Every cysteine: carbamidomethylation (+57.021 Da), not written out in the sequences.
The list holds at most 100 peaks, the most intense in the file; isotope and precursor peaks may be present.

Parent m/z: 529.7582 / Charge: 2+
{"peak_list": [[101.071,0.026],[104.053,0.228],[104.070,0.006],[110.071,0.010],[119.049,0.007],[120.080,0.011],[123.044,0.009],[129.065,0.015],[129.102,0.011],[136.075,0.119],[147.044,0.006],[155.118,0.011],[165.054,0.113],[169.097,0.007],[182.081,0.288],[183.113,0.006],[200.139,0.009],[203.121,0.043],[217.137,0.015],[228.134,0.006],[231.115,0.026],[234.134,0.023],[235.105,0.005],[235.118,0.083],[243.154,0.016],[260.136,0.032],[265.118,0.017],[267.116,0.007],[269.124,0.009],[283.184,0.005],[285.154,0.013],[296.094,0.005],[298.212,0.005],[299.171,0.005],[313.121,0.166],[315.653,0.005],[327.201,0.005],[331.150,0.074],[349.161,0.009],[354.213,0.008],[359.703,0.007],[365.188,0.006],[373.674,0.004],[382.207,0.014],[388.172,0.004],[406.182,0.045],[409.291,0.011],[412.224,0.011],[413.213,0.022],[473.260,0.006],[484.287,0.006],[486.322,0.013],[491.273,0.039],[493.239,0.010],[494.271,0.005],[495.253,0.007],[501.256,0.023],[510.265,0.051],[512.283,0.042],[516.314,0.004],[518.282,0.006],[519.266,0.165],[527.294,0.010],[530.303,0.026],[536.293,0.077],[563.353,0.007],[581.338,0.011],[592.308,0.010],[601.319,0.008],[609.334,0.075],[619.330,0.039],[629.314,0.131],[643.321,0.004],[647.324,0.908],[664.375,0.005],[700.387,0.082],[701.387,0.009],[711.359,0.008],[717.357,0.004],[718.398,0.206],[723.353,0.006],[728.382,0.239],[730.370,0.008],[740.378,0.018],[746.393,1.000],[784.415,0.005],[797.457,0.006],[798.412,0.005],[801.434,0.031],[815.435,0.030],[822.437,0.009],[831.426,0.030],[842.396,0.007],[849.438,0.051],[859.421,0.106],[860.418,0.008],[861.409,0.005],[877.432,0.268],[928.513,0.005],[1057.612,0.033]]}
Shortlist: {"HPNGLQVMY": "99%"}
Elemental formula: C47H71N13O13S | Precursor mass error: +0.3 ppm | Explained intensity: 83% | Backbone bonds with an ion: 7 of 8 | Observed mass: 1057.502 Da
Ion assignments: 101.071 is Q immonium; 104.053 is M immonium; 110.071 is H immonium; 136.075 is Y immonium; 182.081 is y1; 200.139 is int. QV-CO; 203.121 is int. VM-CO; 228.134 is int. QV; 231.115 is int. VM; 235.118 is b2; 260.136 is b5^2+; 269.124 is int. PNG; 285.154 is int. NGL; 299.171 is int. GLQ; 313.121 is y2; 315.653 is b6-NH3^2+; 331.150 is b3-H2O; 349.161 is b3; 365.188 is b7-NH3^2+; 382.207 is int. PNGL; 388.172 is b4-H2O; 406.182 is b4; 413.213 is int. NGLQ; 491.273 is a5; 501.256 is b5-H2O; 510.265 is int. PNGLQ; 519.266 is b5; 609.334 is int. PNGLQV; 619.330 is a6; 629.314 is b6-H2O; 647.324 is b6; 718.398 is a7; 728.382 is b7-H2O; 746.393 is b7; 849.438 is a8; 859.421 is b8-H2O; 860.418 is b8-H2O 13C; 877.432 is b8

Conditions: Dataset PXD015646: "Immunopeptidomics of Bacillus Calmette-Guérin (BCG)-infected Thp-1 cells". Conditions of this sample: organism: Homo sapiens infected with Mycobacterium bovis BCG; strain: THP-1; material: macrophage-like cells (PMA-differentiated); treatment: infection with BCG-GFP; extract: HLA class I-bound peptides (W6/32 immunoprecipitation); fraction: pooled odd HPLC fractions. These are peptides measured without any protease digest. The mass spectrometer used for acquisition was Orbitrap Fusion Lumos.